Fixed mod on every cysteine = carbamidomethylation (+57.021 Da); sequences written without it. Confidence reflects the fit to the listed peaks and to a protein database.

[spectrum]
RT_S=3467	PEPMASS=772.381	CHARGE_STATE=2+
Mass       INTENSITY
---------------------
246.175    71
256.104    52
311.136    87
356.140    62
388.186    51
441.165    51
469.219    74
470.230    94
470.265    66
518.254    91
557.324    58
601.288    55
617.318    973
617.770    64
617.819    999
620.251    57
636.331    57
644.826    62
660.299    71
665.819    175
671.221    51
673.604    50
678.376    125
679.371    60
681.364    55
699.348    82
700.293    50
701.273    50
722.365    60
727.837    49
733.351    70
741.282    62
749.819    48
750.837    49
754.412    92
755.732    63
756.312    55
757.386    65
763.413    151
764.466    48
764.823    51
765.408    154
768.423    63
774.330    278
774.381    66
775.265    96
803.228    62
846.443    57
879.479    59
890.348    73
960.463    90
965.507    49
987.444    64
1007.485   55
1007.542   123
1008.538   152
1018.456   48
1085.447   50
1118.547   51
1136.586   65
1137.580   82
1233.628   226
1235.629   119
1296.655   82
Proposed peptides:
* FYPEEISSMVLTK: 90%
Modified residues: none; Formula: C71H110N14O22S; Calculated monoisotopic mass: 1542.7640 Da; Matched intensity: 45%; Backbone bonds with an ion: 5 of 12; Residues the ladder does not order: F1-Y2, E5-I6, S8-K13
Ion assignments:
b2 311.14
internal PEE 356.14
y11++ 617.32
y11++ iso1 617.82
y6 678.38
y7 765.41
y9 1007.54
y9 iso1 1008.54
y10-H2O 1118.55
y10 1136.59
y10 iso1 1137.58
y11 1233.63

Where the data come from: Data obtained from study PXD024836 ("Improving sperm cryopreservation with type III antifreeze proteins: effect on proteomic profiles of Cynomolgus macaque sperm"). The sample: organism: Macaca fascicularis; material: sperm. Protease for the digest: trypsin. These spectra were measured on timsTOF Pro.